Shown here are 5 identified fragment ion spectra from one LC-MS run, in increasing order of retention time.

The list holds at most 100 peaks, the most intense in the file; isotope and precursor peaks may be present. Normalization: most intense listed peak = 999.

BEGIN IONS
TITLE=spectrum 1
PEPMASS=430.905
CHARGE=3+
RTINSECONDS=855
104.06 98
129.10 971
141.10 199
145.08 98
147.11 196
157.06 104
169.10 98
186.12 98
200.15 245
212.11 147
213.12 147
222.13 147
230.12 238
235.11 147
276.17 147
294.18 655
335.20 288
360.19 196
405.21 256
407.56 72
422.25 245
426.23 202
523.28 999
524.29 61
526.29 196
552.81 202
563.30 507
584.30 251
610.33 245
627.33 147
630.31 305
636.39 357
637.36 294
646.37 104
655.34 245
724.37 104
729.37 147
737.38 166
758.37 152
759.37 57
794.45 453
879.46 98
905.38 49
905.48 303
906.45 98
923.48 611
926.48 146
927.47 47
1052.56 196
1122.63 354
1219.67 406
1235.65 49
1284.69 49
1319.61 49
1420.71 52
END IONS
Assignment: APAKEGTITQFK (prob. 99%)
Mods: none
Theoretical neutral mass: 1289.6980 Da
Annotated peaks: 147.11 (y1 +K), 294.18 (y2 +F), 422.25 (y3 +Q), 523.28 (y4 +T), 794.45 (y7 +GTI), 923.48 (y8 +E), 526.29 (y9^2 +K), 1122.63 (y10 +A), 1219.67 (y11 +P), 610.33 (y11^2), 655.34 (b7), 129.10 (y1-H2O), 276.17 (y2-H2O), 405.21 (y3-NH3), 905.48 (y8-H2O), 906.45 (y8-NH3), 552.81 (y10-H2O^2), 222.13 (b3-H2O), 426.23 (b9-H2O^2), 141.10 (a2), 584.30 (int(PAKEGT)), 524.29 (y4 iso1)

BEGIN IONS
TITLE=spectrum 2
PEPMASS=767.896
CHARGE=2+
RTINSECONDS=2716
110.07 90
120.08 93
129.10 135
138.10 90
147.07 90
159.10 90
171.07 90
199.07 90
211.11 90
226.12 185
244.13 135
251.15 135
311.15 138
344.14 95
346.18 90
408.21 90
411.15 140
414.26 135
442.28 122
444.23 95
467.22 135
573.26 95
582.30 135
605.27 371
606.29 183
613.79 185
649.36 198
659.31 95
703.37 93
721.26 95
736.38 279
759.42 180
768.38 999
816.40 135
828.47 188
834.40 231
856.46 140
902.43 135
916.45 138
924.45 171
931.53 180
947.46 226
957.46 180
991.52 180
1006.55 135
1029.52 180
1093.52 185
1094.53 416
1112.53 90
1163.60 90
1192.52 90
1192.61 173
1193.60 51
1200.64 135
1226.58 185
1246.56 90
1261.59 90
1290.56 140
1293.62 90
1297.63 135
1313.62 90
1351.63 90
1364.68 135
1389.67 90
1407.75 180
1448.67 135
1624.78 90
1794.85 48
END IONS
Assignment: KDVVFLLDGSDGNR (prob. 90%)
Mods: none
Theoretical neutral mass: 1533.7787 Da
Annotated peaks: 346.18 (y3 +GNR), 605.27 (y6 +GSD), 1093.52 (y10), 1192.61 (y11 +V), 244.13 (b2 +KD), 442.28 (b4 +VV), 1389.67 (y13-NH3), 226.12 (b2-H2O), 120.08 (Imm-F), 1193.60 (y11 iso1)

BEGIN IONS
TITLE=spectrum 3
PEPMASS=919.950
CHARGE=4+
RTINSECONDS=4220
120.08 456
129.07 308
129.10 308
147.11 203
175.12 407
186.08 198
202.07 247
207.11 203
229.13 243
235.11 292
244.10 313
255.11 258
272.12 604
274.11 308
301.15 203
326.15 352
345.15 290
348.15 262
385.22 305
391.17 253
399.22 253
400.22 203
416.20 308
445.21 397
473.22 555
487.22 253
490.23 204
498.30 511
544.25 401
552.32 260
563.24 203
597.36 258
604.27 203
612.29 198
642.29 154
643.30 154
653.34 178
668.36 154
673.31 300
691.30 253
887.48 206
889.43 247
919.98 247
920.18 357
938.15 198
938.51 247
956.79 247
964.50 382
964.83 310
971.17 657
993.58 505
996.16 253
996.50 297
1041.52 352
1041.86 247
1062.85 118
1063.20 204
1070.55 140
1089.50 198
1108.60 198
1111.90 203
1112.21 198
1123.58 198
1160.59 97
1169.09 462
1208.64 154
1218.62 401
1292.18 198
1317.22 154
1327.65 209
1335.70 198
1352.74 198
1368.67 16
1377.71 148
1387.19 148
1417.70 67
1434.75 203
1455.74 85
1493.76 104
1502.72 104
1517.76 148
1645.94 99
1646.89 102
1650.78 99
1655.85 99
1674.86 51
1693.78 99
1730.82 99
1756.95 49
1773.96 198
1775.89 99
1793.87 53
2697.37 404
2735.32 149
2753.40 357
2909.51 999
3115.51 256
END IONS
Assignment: AGAGSFAEAM[+15.9949]ANFVNEKQQM[+15.9949]QVLNDRLATYLEK (prob. 90%)
Mods: oxidation on M10 and oxidation on M20
Theoretical neutral mass: 3675.7661 Da
Annotated peaks: 147.11 (y1 +K), 653.34 (y5), 993.58 (y8 +RLA), 1108.60 (y9 +D), 1335.70 (y11 +LN), 668.36 (y11^2), 1169.09 (y19^2), 1218.62 (y20^2 +V), 1292.18 (y21^2 +F), 2697.37 (y22 +N), 1493.76 (y25^2 +AM[+15.9949]A), 996.16 (y25^3), 3115.51 (y26 +E), 1062.85 (y27^3 +A), 1111.90 (y28^3 +F), 129.07 (b2 +AG), 691.30 (b8), 129.10 (y1-H2O), 1773.96 (y15-CH4SO), 1160.59 (y19-NH3^2), 1730.82 (y30-NH3^2), 326.15 (b5-H2O), 473.22 (b6-H2O), 544.25 (b7-H2O), 1693.78 (b17-H2O), 272.12 (int(AEA)), 348.15 (int(FAE)), 385.22 (int(KQQ)), 490.23 (int(FVNE)), 120.08 (Imm-F)

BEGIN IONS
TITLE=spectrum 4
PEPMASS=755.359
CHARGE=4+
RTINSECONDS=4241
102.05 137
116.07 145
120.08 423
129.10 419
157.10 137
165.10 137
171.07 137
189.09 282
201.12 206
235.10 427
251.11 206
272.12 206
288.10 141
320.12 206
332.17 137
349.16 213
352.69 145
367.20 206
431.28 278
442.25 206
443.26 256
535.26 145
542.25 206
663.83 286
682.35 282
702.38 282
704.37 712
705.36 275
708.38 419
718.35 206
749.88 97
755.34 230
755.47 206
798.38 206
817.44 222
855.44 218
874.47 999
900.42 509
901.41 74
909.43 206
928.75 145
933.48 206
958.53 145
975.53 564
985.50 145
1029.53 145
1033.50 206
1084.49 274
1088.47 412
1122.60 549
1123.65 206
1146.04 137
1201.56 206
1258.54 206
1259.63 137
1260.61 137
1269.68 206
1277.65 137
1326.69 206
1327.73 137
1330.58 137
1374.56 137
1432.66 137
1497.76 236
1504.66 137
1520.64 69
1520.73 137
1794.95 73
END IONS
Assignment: STTSLTHSTDGLGDFGDGFFTGLGTDKQR (prob. 90%)
Mods: none
Theoretical neutral mass: 3017.4003 Da
Annotated peaks: 431.28 (y3 +KQR), 704.37 (y6 +GTD), 352.69 (y6^2), 817.44 (y7 +L), 874.47 (y8 +G), 975.53 (y9 +T), 1122.60 (y10 +F), 1269.68 (y11 +F), 1326.69 (y12 +G), 663.83 (y12^2), 749.88 (y14^2 +GD), 909.43 (y17^2 +GDF), 1146.04 (y22^2), 189.09 (b2 +ST), 1088.47 (b11), 1201.56 (b12 +L), 900.42 (y17-H2O^2), 171.07 (b2-H2O), 272.12 (b3-H2O), 201.12 (int(SL)), 320.12 (int(GDF)), 120.08 (Imm-F)

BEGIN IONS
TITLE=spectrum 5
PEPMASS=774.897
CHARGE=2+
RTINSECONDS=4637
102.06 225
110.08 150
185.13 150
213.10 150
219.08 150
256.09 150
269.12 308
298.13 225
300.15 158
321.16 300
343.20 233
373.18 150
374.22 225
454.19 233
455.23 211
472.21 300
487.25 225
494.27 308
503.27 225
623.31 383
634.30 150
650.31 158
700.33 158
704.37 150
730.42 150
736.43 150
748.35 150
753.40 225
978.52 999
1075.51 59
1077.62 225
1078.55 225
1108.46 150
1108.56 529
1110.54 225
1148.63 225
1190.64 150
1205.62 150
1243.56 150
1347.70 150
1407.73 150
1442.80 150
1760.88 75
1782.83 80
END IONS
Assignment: GDVEAVEILEGVYR (prob. 90%)
Mods: none
Theoretical neutral mass: 1547.7831 Da
Annotated peaks: 494.27 (y4), 623.31 (y5 +E), 978.52 (y8 +EIL), 1148.63 (y10 +AV), 454.19 (b5-H2O), 300.15 (int(VEA))

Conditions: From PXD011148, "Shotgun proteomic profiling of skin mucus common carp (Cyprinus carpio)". Taxon: Cyprinus carpio. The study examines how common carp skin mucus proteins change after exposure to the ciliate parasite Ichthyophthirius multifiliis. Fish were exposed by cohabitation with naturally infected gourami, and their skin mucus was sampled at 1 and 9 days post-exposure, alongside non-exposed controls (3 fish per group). Experimental condition: material: skin mucus; treatment: non-exposed control; group: non-exposed control. Enzyme: trypsin. Which instrument? TripleTOF 5600.